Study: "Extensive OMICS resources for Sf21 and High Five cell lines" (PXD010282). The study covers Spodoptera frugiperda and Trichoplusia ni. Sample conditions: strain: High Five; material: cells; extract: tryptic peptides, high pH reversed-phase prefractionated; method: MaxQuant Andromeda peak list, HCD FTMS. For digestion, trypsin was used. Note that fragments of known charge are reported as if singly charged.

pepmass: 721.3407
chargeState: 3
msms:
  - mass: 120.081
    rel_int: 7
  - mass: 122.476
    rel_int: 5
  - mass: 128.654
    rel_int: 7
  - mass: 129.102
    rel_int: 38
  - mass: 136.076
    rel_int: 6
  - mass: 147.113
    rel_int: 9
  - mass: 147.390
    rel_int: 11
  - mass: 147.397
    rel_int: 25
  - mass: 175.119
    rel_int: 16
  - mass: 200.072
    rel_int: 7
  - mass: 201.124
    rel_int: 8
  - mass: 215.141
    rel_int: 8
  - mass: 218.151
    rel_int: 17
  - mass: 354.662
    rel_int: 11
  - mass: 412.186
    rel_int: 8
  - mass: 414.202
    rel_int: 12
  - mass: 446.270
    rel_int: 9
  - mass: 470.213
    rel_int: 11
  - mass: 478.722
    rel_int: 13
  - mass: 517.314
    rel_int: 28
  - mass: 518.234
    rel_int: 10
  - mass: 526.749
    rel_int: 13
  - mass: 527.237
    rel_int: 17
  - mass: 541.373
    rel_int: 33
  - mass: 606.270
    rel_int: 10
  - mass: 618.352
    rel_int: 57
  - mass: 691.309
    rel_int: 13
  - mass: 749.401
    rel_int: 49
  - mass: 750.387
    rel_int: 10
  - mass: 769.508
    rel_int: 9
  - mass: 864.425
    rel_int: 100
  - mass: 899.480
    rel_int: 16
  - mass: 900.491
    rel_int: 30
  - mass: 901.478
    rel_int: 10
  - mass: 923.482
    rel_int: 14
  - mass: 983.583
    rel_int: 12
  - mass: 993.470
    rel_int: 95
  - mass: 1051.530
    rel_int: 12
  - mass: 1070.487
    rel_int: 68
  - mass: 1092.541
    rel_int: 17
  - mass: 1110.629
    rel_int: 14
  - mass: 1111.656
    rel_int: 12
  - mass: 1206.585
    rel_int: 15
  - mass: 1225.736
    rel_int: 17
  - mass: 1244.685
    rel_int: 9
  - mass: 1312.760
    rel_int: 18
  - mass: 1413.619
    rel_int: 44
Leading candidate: NGVHYHFTNVEDMTASIAR (0.99)
Elemental formula: C93H140N28O30S | Calculated monoisotopic mass: 2161.0011 Da | Precursor mass error: -0.4 ppm | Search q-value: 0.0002 | Organism: Trichoplusia ni | Observed mass: 2161.000 Da
Assigned peaks:
175.119,y1
446.270,y4
517.314,y5
618.352,y6
749.401,y7
864.425,y8
993.470,y9
1092.541,y10
1206.585,y11
354.662,b6 2+
478.722,b8 2+
1070.487,b9
1413.619,b12
470.213,b8-NH3 2+
526.749,b9-H2O 2+
527.237,b9-NH3 2+
201.124,internal SI
120.081,imm(F)
136.076,imm(Y)